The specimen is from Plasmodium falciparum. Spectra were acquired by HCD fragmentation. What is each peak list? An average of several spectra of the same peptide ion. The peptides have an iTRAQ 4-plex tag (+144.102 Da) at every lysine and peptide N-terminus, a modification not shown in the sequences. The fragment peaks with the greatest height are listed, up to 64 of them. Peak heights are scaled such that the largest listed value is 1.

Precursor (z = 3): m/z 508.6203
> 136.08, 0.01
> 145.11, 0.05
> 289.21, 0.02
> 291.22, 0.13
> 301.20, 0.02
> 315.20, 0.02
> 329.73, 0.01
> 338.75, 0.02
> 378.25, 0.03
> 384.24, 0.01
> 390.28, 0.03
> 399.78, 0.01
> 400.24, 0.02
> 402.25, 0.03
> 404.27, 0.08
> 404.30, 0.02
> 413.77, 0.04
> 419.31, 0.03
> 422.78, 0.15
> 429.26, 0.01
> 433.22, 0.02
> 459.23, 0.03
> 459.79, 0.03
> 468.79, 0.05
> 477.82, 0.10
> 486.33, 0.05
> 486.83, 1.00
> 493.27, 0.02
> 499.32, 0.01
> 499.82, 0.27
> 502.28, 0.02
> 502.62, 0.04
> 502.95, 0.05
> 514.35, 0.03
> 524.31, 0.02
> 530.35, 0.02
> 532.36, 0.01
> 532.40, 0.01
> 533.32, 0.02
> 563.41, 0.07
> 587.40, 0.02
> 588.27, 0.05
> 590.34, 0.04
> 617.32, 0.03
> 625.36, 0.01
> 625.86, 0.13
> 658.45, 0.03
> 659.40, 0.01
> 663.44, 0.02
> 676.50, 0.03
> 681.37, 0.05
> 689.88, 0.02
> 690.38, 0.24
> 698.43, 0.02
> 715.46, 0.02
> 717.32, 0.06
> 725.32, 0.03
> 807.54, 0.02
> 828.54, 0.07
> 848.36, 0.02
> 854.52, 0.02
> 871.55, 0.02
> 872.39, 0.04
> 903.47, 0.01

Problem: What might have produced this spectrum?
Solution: EANEEMIKK (almost certain)

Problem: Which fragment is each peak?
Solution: cleaved tag at 145.11 | y_1 at 291.22 | y_3^2 at 338.75 | y_4^2 at 404.27 | b_3 at 459.23 | y_5-H2O^2 at 459.79 | y_5^2 at 468.79 | precursor-H2O^3 at 502.62 | precursor-NH3^3 at 502.95 | y_6-H2O^2 at 524.31 | y_6^2 at 533.32 | y_2 at 563.41 | b_4 at 588.27 | y_7^2 at 590.34 | b_8^2 at 617.32 | y_8^2 at 625.86 | y_3 at 676.50 | b_5 at 717.32 | y_4 at 807.54 | b_6 at 848.36

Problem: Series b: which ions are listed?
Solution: b3, b4, b5, b6 and b8.

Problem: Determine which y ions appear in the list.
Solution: y1, y2, y3, y4, y5, y6, y7 and y8.

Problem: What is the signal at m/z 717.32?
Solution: m/z 717.32 corresponds to b_5, i.e. the first 5 residues (EANEE), charge 1+.